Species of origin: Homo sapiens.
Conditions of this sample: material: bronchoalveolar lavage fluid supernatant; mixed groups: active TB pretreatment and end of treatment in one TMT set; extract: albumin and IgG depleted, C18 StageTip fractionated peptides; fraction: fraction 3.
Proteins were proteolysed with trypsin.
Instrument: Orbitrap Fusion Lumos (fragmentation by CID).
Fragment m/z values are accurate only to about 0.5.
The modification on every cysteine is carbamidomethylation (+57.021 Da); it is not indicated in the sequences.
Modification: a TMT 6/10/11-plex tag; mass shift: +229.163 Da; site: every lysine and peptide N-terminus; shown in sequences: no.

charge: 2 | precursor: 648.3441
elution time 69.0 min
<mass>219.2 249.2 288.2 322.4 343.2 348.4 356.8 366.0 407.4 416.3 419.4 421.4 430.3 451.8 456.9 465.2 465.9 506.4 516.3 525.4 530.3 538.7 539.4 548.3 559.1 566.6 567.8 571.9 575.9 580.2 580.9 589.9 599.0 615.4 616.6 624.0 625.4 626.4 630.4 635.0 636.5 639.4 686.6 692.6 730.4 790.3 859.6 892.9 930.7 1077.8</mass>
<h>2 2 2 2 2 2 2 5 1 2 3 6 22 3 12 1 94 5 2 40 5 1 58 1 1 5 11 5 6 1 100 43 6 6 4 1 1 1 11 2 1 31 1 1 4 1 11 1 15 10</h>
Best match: LYHSEAFTV (prob. 99%)
Modified residues: only the fixed ones
Molecular formula: C58[13C]4H91N12[15N]O17
Calculated mass: 1294.6760 Da
Precursor error: -1.8 ppm
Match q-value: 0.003
Organism: Homo sapiens
Order not fixed by the main ion series: H3-S4
Peak assignments: 219.2 y2+, 343.2 b1+, 506.4 b2+, 730.4 b4+, 859.6 b5+, 430.3 b5++, 930.7 b6+, 465.9 b6++, 1077.8 b7+, 539.4 b7++, 589.9 b8++, 348.4 y3-H2O+, 419.4 y4-H2O+, 456.9 b6-H2O++, 615.4 a3+, 639.4 p-H2O++